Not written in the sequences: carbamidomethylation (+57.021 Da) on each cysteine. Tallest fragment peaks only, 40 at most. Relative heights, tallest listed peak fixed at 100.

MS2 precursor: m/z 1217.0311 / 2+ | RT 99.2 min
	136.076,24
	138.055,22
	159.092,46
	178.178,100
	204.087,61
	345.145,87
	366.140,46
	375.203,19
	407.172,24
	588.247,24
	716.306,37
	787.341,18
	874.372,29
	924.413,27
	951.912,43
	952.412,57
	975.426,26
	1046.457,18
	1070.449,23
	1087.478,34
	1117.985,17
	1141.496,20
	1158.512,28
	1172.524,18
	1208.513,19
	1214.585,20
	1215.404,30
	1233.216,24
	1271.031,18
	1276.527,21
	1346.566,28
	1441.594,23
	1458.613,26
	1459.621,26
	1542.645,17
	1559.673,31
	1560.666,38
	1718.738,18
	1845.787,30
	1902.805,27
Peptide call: IFNFGTDEYANDATSAQGWYY
Assignment confidence: secure, 99%
Mods: none; Elemental formula: C112H145N25O37; Calculated mass: 2432.0233 Da; Mass error: +10.0 ppm; Matched intensity: 60%; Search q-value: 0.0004; Observed mass: 2432.048 Da; Specificity: one end was not made by the enzyme; Stretches of unproven order: I1-N3, F4-E8, N11-D12
What each peak is: 136.076 Imm-Y, 159.092 Imm-W, 345.145 y2, 375.203 b3, 407.172 int. GWY, 588.247 y4, 716.306 y5, 787.341 y6, 874.372 y7, 924.413 b8, 975.426 y8, 1046.457 y9, 1070.449 b9-NH3, 1087.478 b9, 1141.496 b10-NH3, 1158.512 b10, 1208.513 prec-NH3^2+, 1346.566 y12, 1441.594 b13-NH3, 1458.613 b13, 1459.621 b13 M+1, 1542.645 b14-NH3, 1559.673 b14, 1560.666 b14 M+1, 1845.787 b17, 1902.805 b18

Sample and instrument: Protease used: trypsin. How were the spectra acquired? On Orbitrap Fusion Lumos, using HCD.